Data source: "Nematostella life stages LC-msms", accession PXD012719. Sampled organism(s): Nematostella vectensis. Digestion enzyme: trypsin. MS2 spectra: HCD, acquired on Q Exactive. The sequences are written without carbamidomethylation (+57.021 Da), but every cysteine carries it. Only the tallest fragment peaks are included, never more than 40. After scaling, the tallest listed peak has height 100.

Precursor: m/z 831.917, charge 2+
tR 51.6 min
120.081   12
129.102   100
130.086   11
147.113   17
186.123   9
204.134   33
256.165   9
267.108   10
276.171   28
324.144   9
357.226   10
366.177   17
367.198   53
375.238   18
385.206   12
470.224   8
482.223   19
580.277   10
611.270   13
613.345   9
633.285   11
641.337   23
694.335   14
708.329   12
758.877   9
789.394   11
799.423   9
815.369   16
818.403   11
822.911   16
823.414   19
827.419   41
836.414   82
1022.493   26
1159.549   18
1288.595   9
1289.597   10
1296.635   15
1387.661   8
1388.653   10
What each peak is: [(147.113, "y1"), (204.134, "y2"), (367.198, "y3"), (482.223, "y4"), (611.270, "y5"), (836.414, "y7"), (1022.493, "y8"), (1159.549, "y9"), (580.277, "y9++"), (1288.595, "y10"), (1387.661, "y11"), (694.335, "y11++"), (276.171, "b2"), (375.238, "b3"), (641.337, "b5"), (827.419, "b6"), (1296.635, "b10"), (129.102, "y1-H2O"), (130.086, "y1-NH3"), (186.123, "y2-H2O"), (818.403, "y7-H2O"), (357.226, "b3-H2O"), (613.345, "a5"), (799.423, "a6"), (822.911, "prec-H2O++"), (267.108, "internal-EH"), (324.144, "internal-HW"), (366.177, "internal-VEH"), (470.224, "internal-PKED"), (633.285, "internal-PKEDY"), (120.081, "immonium F"), (823.414, "prec-H2O++ isotope"), (1289.597, "y10 isotope"), (1388.653, "y11 isotope")]
Rank 1: FKVEHWPKEDYGK
Confidence: secure, 99%
Modifications: none | Molecular formula: C79H111N19O21 | Theoretical neutral mass: 1661.8202 Da | Matched intensity: 91% | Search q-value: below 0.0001 | Source protein: Gelsolin-like domain-containing protein (NEMVEDRAFT_v1g98476, A7RZ88) | Location: 56-68 | Precursor neutral mass: 1661.819 Da